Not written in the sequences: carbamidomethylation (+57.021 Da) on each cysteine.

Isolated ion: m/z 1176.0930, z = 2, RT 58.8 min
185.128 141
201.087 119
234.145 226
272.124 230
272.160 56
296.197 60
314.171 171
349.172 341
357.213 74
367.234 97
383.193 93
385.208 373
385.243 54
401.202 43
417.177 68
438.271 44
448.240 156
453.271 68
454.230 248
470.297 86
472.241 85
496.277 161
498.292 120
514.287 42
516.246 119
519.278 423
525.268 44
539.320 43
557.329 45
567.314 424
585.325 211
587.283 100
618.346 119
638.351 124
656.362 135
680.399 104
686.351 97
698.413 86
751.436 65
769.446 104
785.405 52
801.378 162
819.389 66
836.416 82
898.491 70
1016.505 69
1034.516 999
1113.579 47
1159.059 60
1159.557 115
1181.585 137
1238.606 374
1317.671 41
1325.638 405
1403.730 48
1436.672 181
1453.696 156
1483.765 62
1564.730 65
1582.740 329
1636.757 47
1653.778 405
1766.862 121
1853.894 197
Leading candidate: IAEALSLAEQSGFPTW(+31.99)VAVDSK - 0.90
PTMs: dioxidation on W16
Chemical formula: C105H163N25O36
Calculated monoisotopic mass: 2350.1693 Da
Error: +0.9 ppm
Matched intensity: 82%
Bonds covered: 18 of 21
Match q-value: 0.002
Protein match: Small ribosomal subunit protein uS4 (rpsD, Q0K644)
Taxon: Cupriavidus necator
Measured neutral mass: 2350.171 Da
Residues whose order the peaks leave open: I1-A2, P14-T15, S21-K22
Matched peaks: b(2) (185.128) | internal AE (201.087) | y(2) (234.145) | internal AEA (272.124) | internal ALS (272.160) | b(3) (314.171) | y(3) (349.172) | a(4) (357.213) | b(4) (385.208) | internal ALSL (385.243) | internal EALS (401.202) | internal PTW(+31.99) (417.177) | y(4) (448.240) | a(5) (470.297) | b(5) (498.292) | internal PTW(+31.99)V (516.246) | y(5) (519.278) | a(6) (557.329) | b(6)-H2O (567.314) | b(6) (585.325) | internal PTW(+31.99)VA (587.283) | y(6) (618.346) | b(7)-H2O (680.399) | internal PTW(+31.99)VAV (686.351) | b(7) (698.413) | b(8)-H2O (751.436) | b(8) (769.446) | y(7)-NH3 (819.389) | y(7) (836.416) | b(9) (898.491) | y(9)-H2O (1016.505) | y(9) (1034.516) | b(11) (1113.579) | y(10) (1181.585) | y(11) (1238.606) | b(13) (1317.671) | y(12) (1325.638) | y(13)-NH3 (1436.672) | y(13) (1453.696) | y(14)-H2O (1564.730) | y(14) (1582.740) | y(15)-NH3 (1636.757) | y(15) (1653.778) | y(16) (1766.862) | y(17) (1853.894)

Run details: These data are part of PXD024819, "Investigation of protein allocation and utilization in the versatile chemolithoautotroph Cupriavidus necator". The sample was sourced from Cupriavidus necator H16. Sample conditions: strain: H16 (DSM 428); genome: GCA_000009285.2; material: whole cells; setting: chemostat steady state; medium: minimal medium, ammonium limitation (fructose carbon source); dilution rate: 0.25 per hour. Protease: trypsin. Acquired on Q Exactive HF with HCD.